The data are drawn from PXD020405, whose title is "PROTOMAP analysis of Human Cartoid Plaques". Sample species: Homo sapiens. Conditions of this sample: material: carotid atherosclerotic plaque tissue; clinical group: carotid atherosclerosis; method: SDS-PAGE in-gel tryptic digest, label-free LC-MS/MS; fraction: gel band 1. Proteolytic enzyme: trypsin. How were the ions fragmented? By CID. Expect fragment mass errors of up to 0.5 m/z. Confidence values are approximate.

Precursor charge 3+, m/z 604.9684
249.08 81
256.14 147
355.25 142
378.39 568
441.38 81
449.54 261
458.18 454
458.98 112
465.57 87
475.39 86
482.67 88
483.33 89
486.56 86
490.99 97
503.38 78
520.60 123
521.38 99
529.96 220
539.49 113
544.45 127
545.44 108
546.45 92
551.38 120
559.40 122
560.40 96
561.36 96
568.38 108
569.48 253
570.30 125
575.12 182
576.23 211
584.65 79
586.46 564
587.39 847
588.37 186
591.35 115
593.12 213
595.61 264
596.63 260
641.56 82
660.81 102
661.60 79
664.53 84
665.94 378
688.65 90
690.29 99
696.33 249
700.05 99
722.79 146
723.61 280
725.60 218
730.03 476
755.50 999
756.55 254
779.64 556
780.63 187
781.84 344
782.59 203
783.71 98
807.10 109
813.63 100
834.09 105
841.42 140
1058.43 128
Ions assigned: 256.14 is b2 | 355.25 is b3 | 378.39 is y7 2+ | 458.18 is y8 2+ | 483.33 is b4 | 529.96 is b9 2+ | 551.38 is y10 2+ | 559.40 is y5 | 665.94 is y12 2+ | 730.03 is y13 2+ | 755.50 is y7 | 756.55 is y7 isotope | 779.64 is y14 2+ | 834.09 is b15 2+ | 841.42 is b7 | 1058.43 is b9
Possible peptides:
#1 [Formyl]-VQVQDNEGC[Carbamidomethyl]PVEALVK	likely